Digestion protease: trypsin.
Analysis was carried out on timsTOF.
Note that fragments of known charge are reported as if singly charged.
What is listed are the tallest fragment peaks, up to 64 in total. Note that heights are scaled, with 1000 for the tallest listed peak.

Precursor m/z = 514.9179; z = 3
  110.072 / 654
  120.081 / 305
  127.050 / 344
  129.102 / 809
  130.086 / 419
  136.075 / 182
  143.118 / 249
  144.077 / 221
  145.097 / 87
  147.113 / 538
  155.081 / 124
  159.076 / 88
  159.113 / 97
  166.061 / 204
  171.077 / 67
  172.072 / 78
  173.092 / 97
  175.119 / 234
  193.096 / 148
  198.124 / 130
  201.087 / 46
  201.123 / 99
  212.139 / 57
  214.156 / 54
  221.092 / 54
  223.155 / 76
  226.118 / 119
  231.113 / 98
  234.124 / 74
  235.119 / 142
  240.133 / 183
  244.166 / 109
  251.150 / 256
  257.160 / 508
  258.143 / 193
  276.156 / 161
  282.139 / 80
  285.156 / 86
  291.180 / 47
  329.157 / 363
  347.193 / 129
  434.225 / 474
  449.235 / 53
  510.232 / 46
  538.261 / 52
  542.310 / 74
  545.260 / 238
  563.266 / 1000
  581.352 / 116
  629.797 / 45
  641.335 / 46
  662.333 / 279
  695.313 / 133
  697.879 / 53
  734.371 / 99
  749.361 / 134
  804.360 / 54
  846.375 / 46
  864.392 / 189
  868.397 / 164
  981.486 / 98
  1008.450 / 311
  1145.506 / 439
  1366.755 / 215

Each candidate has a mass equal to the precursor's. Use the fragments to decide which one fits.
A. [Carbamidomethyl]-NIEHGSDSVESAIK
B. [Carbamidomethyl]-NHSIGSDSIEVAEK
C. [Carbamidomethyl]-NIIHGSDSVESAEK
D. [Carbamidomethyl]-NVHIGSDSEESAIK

C, [Carbamidomethyl]-NIIHGSDSVESAEK. Count of matched b and y ions: 5 for A, 4 for B, 14 for C and 2 for D.

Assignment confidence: very likely
Fragment assignments: H immonium (110.072), y1-18 (129.102), y1-17 (130.086), a1 (144.077), y1 (147.113), int. SA (159.076), b1 (172.072), int. AE-28 (173.092), int. AE (201.087), int. IH-28 (223.155), int. IH (251.150), a2 (257.160), y2-18 (258.143), y2 (276.156), y5^2 (282.139), b2 (285.156), y3 (347.193), y4 (434.225), y5-18 (545.260), y5 (563.266), y12^2 (629.797), y6 (662.333), y7 (749.361), y8-18 (846.375), y8 (864.392), y10 (1008.450), y11 (1145.506)